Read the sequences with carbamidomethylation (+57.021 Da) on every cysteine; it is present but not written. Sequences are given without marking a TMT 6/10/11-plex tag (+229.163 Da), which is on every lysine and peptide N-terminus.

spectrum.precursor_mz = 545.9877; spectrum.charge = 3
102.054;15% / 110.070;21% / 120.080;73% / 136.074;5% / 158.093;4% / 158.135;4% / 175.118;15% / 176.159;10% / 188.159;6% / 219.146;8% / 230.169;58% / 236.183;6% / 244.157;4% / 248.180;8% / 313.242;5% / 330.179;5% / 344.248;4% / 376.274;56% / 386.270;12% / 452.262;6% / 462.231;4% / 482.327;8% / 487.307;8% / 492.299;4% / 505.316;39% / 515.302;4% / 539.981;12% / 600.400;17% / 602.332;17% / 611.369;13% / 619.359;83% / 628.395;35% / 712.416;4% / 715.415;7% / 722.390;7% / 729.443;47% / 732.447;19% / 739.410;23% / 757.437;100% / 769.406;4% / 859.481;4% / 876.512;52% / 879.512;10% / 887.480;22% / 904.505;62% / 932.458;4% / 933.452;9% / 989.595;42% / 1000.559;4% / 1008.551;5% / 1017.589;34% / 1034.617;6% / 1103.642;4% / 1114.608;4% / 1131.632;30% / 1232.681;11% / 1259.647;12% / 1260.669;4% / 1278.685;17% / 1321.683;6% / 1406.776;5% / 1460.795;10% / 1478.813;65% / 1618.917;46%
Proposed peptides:
1) RLEEFLNEK | 0.99
Modifications: only the fixed ones
Formula: C68[13C]8H124N16[15N]2O21
Monoisotopic mass: 1634.9398 Da
Explained intensity: 73%
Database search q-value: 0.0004
Protein match: mitogen-activated protein kinase kinase (NEMVEDRAFT_v1g91949, A7RSF4)
Residues: 20-28
Organism: Nematostella vectensis
Measured neutral mass: 1634.941 Da
Order not shown by the fragments: L2-E3
Identified fragments:
102.054;15% (imm E) / 110.070;21% (unknown) / 120.080;73% (imm F) / 136.074;5% (unknown) / 158.093;4% (unknown) / 158.135;4% (unknown) / 175.118;15% (unknown) / 176.159;10% (unknown) / 188.159;6% (unknown) / 219.146;8% (unknown) / 230.169;58% (intact tag) / 236.183;6% (unknown) / 244.157;4% (y2-18^2) / 248.180;8% (unknown) / 313.242;5% (unknown) / 330.179;5% (unknown) / 344.248;4% (unknown) / 376.274;56% (y1) / 386.270;12% (b1) / 452.262;6% (unknown) / 462.231;4% (unknown) / 482.327;8% (b2-17) / 487.307;8% (y2-18) / 492.299;4% (unknown) / 505.316;39% (y2) / 515.302;4% (unknown) / 539.981;12% (prec-18^3) / 600.400;17% (a3) / 602.332;17% (y3-17) / 611.369;13% (b3-17) / 619.359;83% (y3) / 628.395;35% (b3) / 712.416;4% (unknown) / 715.415;7% (y4-17) / 722.390;7% (unknown) / 729.443;47% (a4) / 732.447;19% (y4) / 739.410;23% (unknown) / 757.437;100% (b4) / 769.406;4% (unknown) / 859.481;4% (unknown) / 876.512;52% (a5) / 879.512;10% (y5) / 887.480;22% (b5-17) / 904.505;62% (b5) / 932.458;4% (unknown) / 933.452;9% (unknown) / 989.595;42% (a6) / 1000.559;4% (b6-17) / 1008.551;5% (y6) / 1017.589;34% (b6) / 1034.617;6% (unknown) / 1103.642;4% (a7) / 1114.608;4% (b7-17) / 1131.632;30% (b7) / 1232.681;11% (a8) / 1259.647;12% (unknown) / 1260.669;4% (b8) / 1278.685;17% (unknown) / 1321.683;6% (unknown) / 1406.776;5% (unknown) / 1460.795;10% (unknown) / 1478.813;65% (unknown) / 1618.917;46% (unknown)

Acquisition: Source organism: Nematostella vectensis. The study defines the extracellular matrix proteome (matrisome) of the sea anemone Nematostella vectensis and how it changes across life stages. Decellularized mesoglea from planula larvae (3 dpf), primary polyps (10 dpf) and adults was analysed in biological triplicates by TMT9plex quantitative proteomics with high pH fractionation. The sample: material: decellularized mesoglea (extracellular matrix). Cleaved with trypsin. Measured on Q Exactive.